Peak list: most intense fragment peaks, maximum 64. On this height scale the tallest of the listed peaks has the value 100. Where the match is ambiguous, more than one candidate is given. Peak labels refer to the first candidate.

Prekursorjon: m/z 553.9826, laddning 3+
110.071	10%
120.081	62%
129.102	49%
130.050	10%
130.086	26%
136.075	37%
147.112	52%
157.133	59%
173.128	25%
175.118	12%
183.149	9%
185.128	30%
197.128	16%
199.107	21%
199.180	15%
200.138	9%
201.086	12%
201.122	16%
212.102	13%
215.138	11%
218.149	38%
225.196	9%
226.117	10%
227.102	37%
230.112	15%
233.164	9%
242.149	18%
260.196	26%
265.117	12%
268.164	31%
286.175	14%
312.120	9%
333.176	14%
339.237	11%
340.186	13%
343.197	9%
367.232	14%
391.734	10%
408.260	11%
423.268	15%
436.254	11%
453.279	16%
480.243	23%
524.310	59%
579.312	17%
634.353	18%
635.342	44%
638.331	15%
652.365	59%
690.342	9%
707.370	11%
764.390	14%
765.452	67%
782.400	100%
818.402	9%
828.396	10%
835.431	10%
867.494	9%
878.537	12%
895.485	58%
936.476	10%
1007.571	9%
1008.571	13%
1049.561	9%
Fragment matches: 147.112 (y1 +K); 260.196 (y2 +L); 652.365 (y5 +QTY); 765.452 (y6 +L); 878.537 (y7 +I); 1007.571 (y8 +E); 453.279 (b4); 524.310 (b5 +A); 782.400 (b7 +EE); 895.485 (b8 +I); 1008.571 (b9 +L); 129.102 (y1-18); 130.086 (y1-17); 634.353 (y5-18); 436.254 (b4-17); 635.342 (b6-18); 764.390 (b7-18); 867.494 (a8); 201.086 (internal-AE); 212.102 (internal-QT-18); 230.112 (internal-QT); 242.149 (internal-IQ); 265.117 (internal-TY); 343.197 (internal-LQT); 136.075 (immonium Y)
Proposed sequence: (+26)-KGIQAEEILQTYLK (medium, 65%); none of these (very low, 35%)
Measured neutral mass: 1658.926 Da

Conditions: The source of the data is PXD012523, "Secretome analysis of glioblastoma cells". Sampled organism(s): Homo sapiens. The sample: strain: LN308 glioblastoma cell line; material: conditioned medium (secretome); medium: serum-free DMEM; extract: ethanol-precipitated proteins, tryptic digest. Digestion was done with trypsin. Instrument: Q Exactive (fragmentation by HCD).